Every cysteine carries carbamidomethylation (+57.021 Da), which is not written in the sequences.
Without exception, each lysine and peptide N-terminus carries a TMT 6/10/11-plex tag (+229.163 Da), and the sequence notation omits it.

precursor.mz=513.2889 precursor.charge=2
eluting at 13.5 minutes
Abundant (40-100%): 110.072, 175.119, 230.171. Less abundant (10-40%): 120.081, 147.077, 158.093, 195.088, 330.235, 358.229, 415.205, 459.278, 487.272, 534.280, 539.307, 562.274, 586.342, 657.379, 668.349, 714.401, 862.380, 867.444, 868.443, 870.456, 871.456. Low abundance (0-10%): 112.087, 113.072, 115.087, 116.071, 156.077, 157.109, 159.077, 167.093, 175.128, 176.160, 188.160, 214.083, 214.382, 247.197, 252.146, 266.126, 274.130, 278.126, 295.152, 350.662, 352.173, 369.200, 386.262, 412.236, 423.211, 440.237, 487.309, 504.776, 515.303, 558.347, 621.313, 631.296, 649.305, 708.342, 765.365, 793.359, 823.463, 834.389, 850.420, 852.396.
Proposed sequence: QEVAGHR [99%]
Modifications: only the fixed ones | Theoretical neutral mass: 1024.5617 Da | Intensity explained: 59% | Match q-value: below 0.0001 | Source protein: Transforming, acidic coiled-coil containing protein 2 (Tacc2, E9Q8T1) | Residues: 589-595 | Organism: Mus musculus
Peak labels: 110.072 is Imm-H; 112.087 is Imm-R-NH3; 157.109 is y1-H2O; 158.093 is y1-NH3; 167.093 is int(GH-CO); 175.119 is y1; 195.088 is int(GH); 230.171 is tag ion; 266.126 is int(AGH); 295.152 is y2-NH3; 330.235 is a1; 352.173 is y3-NH3; 358.229 is b1; 369.200 is y3; 423.211 is y4-NH3; 440.237 is y4; 459.278 is a2; 487.272 is b2; 504.776 is prec-NH3 2+; 539.307 is y5; 558.347 is a3; 586.342 is b3; 657.379 is b4; 668.349 is y6; 714.401 is b5

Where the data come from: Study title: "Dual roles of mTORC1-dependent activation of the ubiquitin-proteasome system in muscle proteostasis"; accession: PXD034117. In terms of species, the sample is from Mus musculus. Sample details: material: skeletal muscle. The protease here was trypsin. The mass spectrometer was Q Exactive HF.